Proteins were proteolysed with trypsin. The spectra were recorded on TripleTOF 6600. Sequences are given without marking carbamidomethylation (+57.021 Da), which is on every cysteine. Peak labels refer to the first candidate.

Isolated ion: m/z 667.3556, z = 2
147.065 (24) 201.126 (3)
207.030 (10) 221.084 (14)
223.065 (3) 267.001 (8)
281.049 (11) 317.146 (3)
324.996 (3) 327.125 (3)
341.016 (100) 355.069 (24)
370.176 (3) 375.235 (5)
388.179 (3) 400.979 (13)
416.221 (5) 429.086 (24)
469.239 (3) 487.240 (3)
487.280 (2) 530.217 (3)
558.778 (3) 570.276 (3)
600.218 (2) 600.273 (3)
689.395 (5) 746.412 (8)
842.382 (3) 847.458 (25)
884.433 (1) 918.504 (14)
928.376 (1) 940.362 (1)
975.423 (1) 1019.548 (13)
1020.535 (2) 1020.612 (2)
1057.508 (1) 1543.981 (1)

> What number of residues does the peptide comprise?
Length: 13 residues.

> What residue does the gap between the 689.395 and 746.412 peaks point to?
The match is glycine (G): gap 57.017, residue mass 57.021.

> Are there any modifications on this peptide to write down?
None to report.

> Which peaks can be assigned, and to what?
847.458 y8, 918.504 y9, 1019.548 y10, 746.412 y7, 375.235 y3, 416.221 b4, 689.395 y6, 201.126 b2, 317.146 int(TNT), 469.239 b5-H2O, 558.778 y11-NH3++

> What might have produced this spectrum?
VTNTATGSQVTVR
Confidence in the match: confident
Alternatives: -

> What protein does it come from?
Pathogenesis-related protein PR-4 precursor (LOC101499251, A0A3Q7K6Y0), residues 91 to 103 (other genes whose proteins hold it: 1).

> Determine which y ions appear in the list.
y3, y6, y7, y8, y9 and y10.